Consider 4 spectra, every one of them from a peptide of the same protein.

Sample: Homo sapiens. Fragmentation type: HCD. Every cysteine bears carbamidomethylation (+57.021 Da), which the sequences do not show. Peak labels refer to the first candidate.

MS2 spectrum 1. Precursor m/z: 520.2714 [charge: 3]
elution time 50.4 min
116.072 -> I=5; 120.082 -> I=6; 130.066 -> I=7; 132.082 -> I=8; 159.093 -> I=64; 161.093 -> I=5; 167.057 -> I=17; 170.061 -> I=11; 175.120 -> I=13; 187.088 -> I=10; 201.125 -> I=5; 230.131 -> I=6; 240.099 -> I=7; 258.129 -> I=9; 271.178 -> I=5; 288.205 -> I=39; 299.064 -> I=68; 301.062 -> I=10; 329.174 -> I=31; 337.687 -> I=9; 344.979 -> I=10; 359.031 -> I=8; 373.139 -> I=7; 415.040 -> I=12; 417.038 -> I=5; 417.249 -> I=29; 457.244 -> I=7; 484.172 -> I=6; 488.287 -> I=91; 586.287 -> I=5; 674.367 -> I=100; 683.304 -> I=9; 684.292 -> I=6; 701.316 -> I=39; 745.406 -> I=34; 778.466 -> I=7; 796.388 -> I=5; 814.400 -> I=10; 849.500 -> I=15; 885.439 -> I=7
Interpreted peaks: 175.12 y1 +R; 288.21 y2 +L; 417.25 y3 +E; 488.29 y4 +A; 674.37 y5 +W; 337.69 y5^2; 745.41 y6 +A; 201.13 b2 +LS; 457.24 b4 +QQ; 586.29 b5 +E; 701.32 b6 +D; 814.40 b7 +L; 885.44 b8 +A; 271.18 y2-NH3; 329.17 y5-NH3^2; 683.30 b6-H2O; 684.29 b6-NH3; 796.39 b7-H2O; 373.14 QED internal; 159.09 imm. W
Interpretation: LSQQEDLAWAELR (near certain, 99%)

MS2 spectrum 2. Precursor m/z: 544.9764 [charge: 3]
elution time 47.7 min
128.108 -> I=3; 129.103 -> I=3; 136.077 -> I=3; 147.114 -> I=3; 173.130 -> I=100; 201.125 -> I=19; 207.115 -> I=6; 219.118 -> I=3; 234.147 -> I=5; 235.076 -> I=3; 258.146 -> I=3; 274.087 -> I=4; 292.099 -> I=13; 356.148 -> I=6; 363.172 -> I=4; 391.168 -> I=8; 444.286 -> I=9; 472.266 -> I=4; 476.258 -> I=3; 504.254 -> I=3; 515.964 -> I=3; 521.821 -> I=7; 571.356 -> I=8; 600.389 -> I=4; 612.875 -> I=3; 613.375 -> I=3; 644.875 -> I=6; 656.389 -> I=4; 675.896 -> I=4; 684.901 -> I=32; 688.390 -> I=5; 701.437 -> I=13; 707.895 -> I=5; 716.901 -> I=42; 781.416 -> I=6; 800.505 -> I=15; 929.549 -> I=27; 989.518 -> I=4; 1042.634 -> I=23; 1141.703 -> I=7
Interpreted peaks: 147.11 y1 +K; 234.15 y2 +S; 444.29 y4 +PL; 600.39 y5 +R; 701.44 y6 +T; 800.51 y7 +V; 929.55 y8 +E; 1042.63 y9 +L; 521.82 y9^2; 1141.70 y10 +V; 571.36 y10^2; 644.88 y11^2 +M(ox); 688.39 y12^2 +S; 716.90 y13^2 +G; 515.96 y14^3 +L; 201.13 b2 +SL; 258.15 b3 +G; 129.10 y1-H2O; 612.88 y11-CH4SO^2; 656.39 y12-CH4SO^2; 684.90 y13-CH4SO^2; 707.90 y13-H2O^2; 173.13 a2; 235.08 SM(ox) internal; 274.09 GSM(ox)-H2O internal; 292.10 GSM(ox) internal; 391.17 GSM(ox)V internal; 613.38 y11-CH4SO^2 isotope
Interpretation: SLGSM(ox)VLEVTRPLSK (near certain, 99%)

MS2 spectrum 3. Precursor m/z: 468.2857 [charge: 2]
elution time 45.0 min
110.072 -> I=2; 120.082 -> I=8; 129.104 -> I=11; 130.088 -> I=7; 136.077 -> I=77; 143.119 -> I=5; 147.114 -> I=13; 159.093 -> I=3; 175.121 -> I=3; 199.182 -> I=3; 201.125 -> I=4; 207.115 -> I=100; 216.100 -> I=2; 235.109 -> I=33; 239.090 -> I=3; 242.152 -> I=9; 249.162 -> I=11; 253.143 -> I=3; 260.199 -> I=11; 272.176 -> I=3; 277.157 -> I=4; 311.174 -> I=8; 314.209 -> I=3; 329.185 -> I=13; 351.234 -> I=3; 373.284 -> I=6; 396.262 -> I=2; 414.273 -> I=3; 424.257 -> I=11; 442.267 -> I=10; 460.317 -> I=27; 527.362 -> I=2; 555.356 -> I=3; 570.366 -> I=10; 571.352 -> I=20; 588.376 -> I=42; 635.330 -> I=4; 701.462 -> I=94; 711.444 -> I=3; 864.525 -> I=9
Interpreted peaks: 147.11 y1 +K; 260.20 y2 +L; 373.28 y3 +L; 460.32 y4 +S; 588.38 y5 +Q; 701.46 y6 +I; 351.23 y6^2; 864.53 y7 +Y; 235.11 b2 +AY; 129.10 y1-H2O; 130.09 y1-NH3; 570.37 y5-H2O; 571.35 y5-NH3; 424.26 y7-NH3^2; 207.12 a2; 201.13 SL internal; 216.10 QS internal; 242.15 IQ internal; 249.16 YI-CO internal; 277.16 YI internal; 311.17 IQS-H2O internal; 314.21 SLL internal; 329.19 IQS internal; 442.27 IQSL internal; 136.08 imm. Y
Interpretation: AYIQSLLK (near certain, 99%)

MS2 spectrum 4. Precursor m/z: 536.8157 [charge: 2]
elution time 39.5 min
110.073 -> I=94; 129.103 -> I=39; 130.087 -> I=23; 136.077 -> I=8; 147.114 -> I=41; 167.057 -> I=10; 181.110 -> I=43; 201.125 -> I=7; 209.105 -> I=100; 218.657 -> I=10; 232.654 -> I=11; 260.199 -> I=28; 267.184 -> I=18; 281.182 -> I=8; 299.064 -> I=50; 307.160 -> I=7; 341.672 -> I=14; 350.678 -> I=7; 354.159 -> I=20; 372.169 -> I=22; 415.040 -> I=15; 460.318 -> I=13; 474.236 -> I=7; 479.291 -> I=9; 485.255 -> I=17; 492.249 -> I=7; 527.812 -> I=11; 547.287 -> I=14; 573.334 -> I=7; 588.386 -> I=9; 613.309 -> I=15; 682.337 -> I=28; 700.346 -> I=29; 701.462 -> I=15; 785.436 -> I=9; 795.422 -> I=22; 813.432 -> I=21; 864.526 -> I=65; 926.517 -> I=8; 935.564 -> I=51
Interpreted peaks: 147.11 y1 +K; 260.20 y2 +L; 460.32 y4 +SL; 701.46 y6 +IQ; 864.53 y7 +Y; 935.56 y8 +A; 209.11 b2 +HA; 372.17 b3 +Y; 485.26 b4 +I; 613.31 b5 +Q; 307.16 b5^2; 700.35 b6 +S; 350.68 b6^2; 813.43 b7 +L; 926.52 b8 +L; 129.10 y1-H2O; 130.09 y1-NH3; 354.16 b3-H2O; 682.34 b6-H2O; 341.67 b6-H2O^2; 795.42 b7-H2O; 181.11 a2; 785.44 a7; 527.81 p-H2O^2; 201.13 SL internal; 492.25 YIQS internal; 110.07 imm. H; 136.08 imm. Y
Interpretation: HAYIQSLLK (near certain, 99%)

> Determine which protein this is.
Nodal homolog (NODAL, Q96S42).

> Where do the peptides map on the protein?
LSQQEDLAWAELR (82-94), SLGSMVLEVTRPLSK (147-161), HAYIQSLLK (293-301), AYIQSLLK (294-301).

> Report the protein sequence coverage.
Residue count: 37 covered of 347 total (11%).